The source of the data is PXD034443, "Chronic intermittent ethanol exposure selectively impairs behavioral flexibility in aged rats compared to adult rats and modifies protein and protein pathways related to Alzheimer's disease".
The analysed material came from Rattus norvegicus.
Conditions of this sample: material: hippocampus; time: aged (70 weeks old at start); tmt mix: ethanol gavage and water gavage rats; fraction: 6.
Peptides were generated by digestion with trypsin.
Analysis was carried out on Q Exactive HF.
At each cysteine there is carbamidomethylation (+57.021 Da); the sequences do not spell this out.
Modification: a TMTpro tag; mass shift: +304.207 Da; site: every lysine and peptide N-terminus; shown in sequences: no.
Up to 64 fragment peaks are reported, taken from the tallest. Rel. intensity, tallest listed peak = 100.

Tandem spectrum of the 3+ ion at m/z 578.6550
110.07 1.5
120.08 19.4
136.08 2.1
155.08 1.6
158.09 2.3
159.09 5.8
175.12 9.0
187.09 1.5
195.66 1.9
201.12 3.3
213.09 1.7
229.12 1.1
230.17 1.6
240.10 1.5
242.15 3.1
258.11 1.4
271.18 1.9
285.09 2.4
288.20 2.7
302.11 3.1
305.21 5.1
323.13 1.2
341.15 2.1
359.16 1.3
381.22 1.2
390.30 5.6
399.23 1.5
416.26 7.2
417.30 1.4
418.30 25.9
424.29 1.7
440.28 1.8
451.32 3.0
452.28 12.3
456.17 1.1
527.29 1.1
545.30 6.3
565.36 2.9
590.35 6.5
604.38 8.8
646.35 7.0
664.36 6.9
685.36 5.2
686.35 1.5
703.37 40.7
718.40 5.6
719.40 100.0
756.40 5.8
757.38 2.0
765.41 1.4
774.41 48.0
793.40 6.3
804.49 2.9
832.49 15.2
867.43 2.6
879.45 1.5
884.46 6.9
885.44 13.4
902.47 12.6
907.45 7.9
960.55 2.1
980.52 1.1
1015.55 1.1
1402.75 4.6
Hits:
1) IWDLQAGTEQLR: 0.99
Modifications: only the fixed ones
Error: -0.1 ppm
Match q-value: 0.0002
Observed mass: 1732.943 Da
Order not shown by the fragments: none
Peaks accounted for:
110.07 1.5 [?]
120.08 19.4 [?]
136.08 2.1 [?]
155.08 1.6 [?]
158.09 2.3 [y1-NH3]
159.09 5.8 [immonium W]
175.12 9.0 [y1]
187.09 1.5 [?]
195.66 1.9 [?]
201.12 3.3 [internal DL-CO]
213.09 1.7 [?]
229.12 1.1 [internal DL]
230.17 1.6 [?]
240.10 1.5 [internal EQ-H2O]
242.15 3.1 [internal LQ]
258.11 1.4 [internal EQ]
271.18 1.9 [y2-NH3]
285.09 2.4 [?]
288.20 2.7 [y2]
302.11 3.1 [internal WD]
305.21 5.1 [intact tag]
323.13 1.2 [?]
341.15 2.1 [internal TEQ-H2O]
359.16 1.3 [internal TEQ]
381.22 1.2 [?]
390.30 5.6 [a1]
399.23 1.5 [y3-NH3]
416.26 7.2 [y3]
417.30 1.4 [?]
418.30 25.9 [b1]
424.29 1.7 [?]
440.28 1.8 [?]
451.32 3.0 [?]
452.28 12.3 [?]
456.17 1.1 [?]
527.29 1.1 [y4-H2O]
545.30 6.3 [y4]
565.36 2.9 [?]
590.35 6.5 [?]
604.38 8.8 [b2]
646.35 7.0 [y5]
664.36 6.9 [?]
685.36 5.2 [y6-H2O]
686.35 1.5 [y6-NH3]
703.37 40.7 [y6]
718.40 5.6 [?]
719.40 100.0 [b3]
756.40 5.8 [y7-H2O]
757.38 2.0 [y7-NH3]
765.41 1.4 [?]
774.41 48.0 [y7]
793.40 6.3 [?]
804.49 2.9 [a4]
832.49 15.2 [b4]
867.43 2.6 [?]
879.45 1.5 [?]
884.46 6.9 [y8-H2O]
885.44 13.4 [y8-NH3]
902.47 12.6 [y8]
907.45 7.9 [?]
960.55 2.1 [b5]
980.52 1.1 [?]
1015.55 1.1 [y9]
1402.75 4.6 [?]